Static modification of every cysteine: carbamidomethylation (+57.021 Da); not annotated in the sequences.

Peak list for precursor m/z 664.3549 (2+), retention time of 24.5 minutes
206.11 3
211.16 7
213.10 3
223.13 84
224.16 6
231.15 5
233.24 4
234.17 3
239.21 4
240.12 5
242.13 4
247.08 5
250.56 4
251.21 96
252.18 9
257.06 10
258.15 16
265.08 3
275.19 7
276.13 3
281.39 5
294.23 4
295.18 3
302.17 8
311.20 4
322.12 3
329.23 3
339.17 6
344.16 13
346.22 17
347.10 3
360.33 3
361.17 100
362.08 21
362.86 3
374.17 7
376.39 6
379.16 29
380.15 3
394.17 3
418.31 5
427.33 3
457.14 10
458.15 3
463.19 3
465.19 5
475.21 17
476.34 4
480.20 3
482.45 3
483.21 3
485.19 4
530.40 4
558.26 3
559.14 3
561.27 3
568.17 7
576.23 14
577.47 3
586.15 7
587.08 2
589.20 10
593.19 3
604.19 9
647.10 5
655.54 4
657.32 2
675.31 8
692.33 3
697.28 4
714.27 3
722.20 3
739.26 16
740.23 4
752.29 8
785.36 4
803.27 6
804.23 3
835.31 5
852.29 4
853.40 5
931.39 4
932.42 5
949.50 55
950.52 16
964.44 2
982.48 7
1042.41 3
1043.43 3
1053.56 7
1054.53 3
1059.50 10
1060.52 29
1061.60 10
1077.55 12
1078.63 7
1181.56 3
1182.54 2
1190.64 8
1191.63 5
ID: HLQPIYTEAQK, near certain, 99%
PTMs: none | Calculated monoisotopic mass: 1326.6932 Da | Error: +1.5 ppm | Intensity explained: 67% | From protein: Iron uptake system component EfeM (efeM, P39596) | Protein positions: 101-111 | Taxon: Bacillus subtilis
Annotation:
275.19  y2+
346.22  y3+
475.21  y4+
576.23  y5+
739.26  y6+
949.50  y8+
1077.55  y9+
1190.64  y10+
251.21  b2+
379.16  b3+
589.20  b5+
752.29  b6+
853.40  b7+
982.48  b8+
1053.56  b9+
1181.56  b10+
257.06  y2-H2O+
258.15  y2-NH3+
457.14  y4-H2O+
558.26  y5-H2O+
932.42  y8-NH3+
1059.50  y9-H2O+
1060.52  y9-NH3+
361.17  b3-H2O+
964.44  b8-H2O+
223.13  a2+
380.15  b3+ isotope
740.23  y6+ isotope
950.52  y8+ isotope
1054.53  b9+ isotope
1061.60  y9-NH3+ isotope
1078.63  y9+ isotope
1191.63  y10+ isotope

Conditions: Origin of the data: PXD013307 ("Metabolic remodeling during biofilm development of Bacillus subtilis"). The sample was prepared from Bacillus subtilis subsp. subtilis NCIB 3610 = ATCC 6051 = DSM 10. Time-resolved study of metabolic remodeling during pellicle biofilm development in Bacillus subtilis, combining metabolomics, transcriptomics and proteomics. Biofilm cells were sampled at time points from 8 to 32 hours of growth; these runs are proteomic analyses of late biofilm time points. The sample: strain: NCIB 3610; material: pellicle biofilm cells; time: 28 h. Proteins were proteolysed with trypsin. The data were collected using HCD fragmentation. Low-resolution MS/MS; allow 0.5 m/z on fragment masses.